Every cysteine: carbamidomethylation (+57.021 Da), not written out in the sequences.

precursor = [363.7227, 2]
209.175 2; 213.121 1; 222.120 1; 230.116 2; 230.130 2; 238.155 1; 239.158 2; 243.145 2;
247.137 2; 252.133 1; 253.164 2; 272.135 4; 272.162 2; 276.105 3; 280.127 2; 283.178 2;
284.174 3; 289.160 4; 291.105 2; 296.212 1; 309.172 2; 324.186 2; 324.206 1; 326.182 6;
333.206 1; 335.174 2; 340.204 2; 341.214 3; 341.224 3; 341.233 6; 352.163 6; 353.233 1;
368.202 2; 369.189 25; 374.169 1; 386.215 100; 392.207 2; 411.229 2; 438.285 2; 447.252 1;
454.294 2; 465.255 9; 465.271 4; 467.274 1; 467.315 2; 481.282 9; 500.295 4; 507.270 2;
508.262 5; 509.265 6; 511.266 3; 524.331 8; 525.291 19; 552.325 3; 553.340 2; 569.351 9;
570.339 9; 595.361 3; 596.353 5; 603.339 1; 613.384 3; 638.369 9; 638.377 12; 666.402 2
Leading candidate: ALRPGGR
Confidence: about even
Not ruled out: none found
Peaks accounted for: 272.135 is y3-NH3, 289.160 is y3, 324.206 is b3-NH3, 341.233 is b3, 368.202 is y4-H2O, 369.189 is y4-NH3, 386.215 is y4, 438.285 is b4, 524.331 is a6, 525.291 is y5-NH3, 552.325 is b6, 638.377 is y6-NH3

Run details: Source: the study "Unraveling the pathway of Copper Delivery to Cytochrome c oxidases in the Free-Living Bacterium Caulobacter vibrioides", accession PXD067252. Origin (species): Caulobacter vibrioides NA1000. Experimental condition: strain: NA1000; material: whole cells. Enzymatic digestion was performed using trypsin. Spectra were acquired on timsTOF Pro.